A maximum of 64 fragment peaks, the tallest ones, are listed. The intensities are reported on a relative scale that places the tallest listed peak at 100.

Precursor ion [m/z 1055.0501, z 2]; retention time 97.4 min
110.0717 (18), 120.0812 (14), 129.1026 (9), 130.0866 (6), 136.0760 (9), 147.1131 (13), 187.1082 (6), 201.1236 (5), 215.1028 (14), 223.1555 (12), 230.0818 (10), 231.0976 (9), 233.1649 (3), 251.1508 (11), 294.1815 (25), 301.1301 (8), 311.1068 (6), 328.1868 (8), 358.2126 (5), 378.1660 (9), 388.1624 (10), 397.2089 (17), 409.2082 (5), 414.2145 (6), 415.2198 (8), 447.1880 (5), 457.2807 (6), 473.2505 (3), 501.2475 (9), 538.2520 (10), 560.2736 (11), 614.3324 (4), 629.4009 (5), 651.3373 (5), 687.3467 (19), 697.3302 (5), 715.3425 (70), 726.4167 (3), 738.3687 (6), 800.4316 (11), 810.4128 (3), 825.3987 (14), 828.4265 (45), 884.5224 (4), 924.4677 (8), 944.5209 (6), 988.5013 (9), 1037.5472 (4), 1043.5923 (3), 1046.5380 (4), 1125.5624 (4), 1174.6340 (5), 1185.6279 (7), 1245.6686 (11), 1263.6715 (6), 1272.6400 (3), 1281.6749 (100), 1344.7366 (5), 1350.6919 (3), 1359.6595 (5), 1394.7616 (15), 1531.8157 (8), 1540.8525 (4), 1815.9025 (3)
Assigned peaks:
1281.6749 y11+
715.3425 b6+
828.4265 b7+
294.1815 y2+
687.3467 a6+
110.0717 immonium H
397.2089 b4-H2O+
1394.7616 y12+
825.3987 y7+
120.0812 immonium F
215.1028 b2+
147.1131 y1+
223.1555 int. HI-CO
560.2736 b5-H2O+
251.1508 int. HI
800.4316 a7+
388.1624 int. SYH
538.2520 y4+
129.1026 y1-H2O+
136.0760 immonium Y
501.2475 int. LSYH
328.1868 b3+
301.1301 int. YH
415.2198 b4+
924.4677 y8+
1531.8157 y13+
1185.6279 b10+
187.1082 a2+
738.3687 y6+
457.2807 int. PFLV
414.2145 int. YHI
130.0866 y1-NH3+
1263.6715 y11-H2O+
697.3302 b6-H2O+
358.2126 int. IPF
651.3373 y5+
201.1236 int. LS
409.2082 y3+
1037.5472 y9+
1046.5380 parent-NH3++
810.4128 b7-H2O+
1815.9025 b16+
Best candidate: DVLSYHIPFLVSSIEDFK (confidence 0.99)
Mods: none
Chemical formula: C100H149N21O29
Calculated monoisotopic mass: 2108.0830 Da
Error: +1.3 ppm
Intensity explained: 83%
Precursor neutral mass: 2108.086 Da
Order not fixed by the main ion series: D1-V2, P8-F9
Another precursor seems to contribute: YM(+15.99)NSGPVVAMVWEGLNVVK (2+, m/z 1055.03): b2+ 311.1068, y6+ 629.4009, y8+ 944.5209, y9+ 1043.5923, y10+ 1174.6340, y11+ 1245.6686, y12+ 1344.7366, y14+ 1540.8525

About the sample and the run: The sample was prepared from Homo sapiens. Experimental condition: material: saliva; clinical group: healthy; fraction: 2. Digestion of the proteins employed trypsin. Spectra were acquired by HCD fragmentation.